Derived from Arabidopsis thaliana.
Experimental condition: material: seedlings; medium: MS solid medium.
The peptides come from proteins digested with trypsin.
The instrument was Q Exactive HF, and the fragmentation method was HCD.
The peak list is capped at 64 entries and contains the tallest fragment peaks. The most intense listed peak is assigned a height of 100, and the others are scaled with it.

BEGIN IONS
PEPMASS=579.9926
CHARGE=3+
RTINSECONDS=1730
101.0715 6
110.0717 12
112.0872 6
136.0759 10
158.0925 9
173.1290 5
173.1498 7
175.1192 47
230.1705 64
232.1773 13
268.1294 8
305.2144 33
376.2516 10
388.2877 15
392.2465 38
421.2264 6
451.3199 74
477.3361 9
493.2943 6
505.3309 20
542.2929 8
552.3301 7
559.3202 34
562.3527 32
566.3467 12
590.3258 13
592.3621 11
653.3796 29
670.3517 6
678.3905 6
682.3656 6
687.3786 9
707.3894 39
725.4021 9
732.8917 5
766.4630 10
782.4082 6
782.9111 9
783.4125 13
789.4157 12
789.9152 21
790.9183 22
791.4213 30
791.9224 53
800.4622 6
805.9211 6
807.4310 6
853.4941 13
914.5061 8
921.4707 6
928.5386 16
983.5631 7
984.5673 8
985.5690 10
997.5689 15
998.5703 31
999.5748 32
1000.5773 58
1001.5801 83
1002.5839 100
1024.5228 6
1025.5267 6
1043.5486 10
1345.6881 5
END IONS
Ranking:
- (tmtpro)-AYRENLQPSTVR (prob. 0.99)
Modifications: a TMTpro tag on the N-terminus; Chemical formula: C69[13C]7H125N21[15N]2O23; Bonds covered: 9 of 11; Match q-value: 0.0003; Precursor neutral mass: 1736.956 Da; Residues the ladder does not order: Y2-R3, P8-S9
Marked peaks:
- 101.0715: imm(Q)
- 112.0872: imm(R-17)
- 136.0759: imm(Y)
- 158.0925: y1-17
- 175.1192: y1
- 305.2144: cleaved tag
- 376.2516: b1
- 542.2929: y5-17
- 559.3202: y5
- 590.3258: b7^2
- 670.3517: y6-17
- 678.3905: b3-17
- 682.3656: b9^2
- 687.3786: y6
- 732.8917: b10^2
- 800.4622: y7
- 807.4310: b4-17
- 914.5061: y8
- 921.4707: b5-17
- 1043.5486: y9
- 1345.6881: y11-17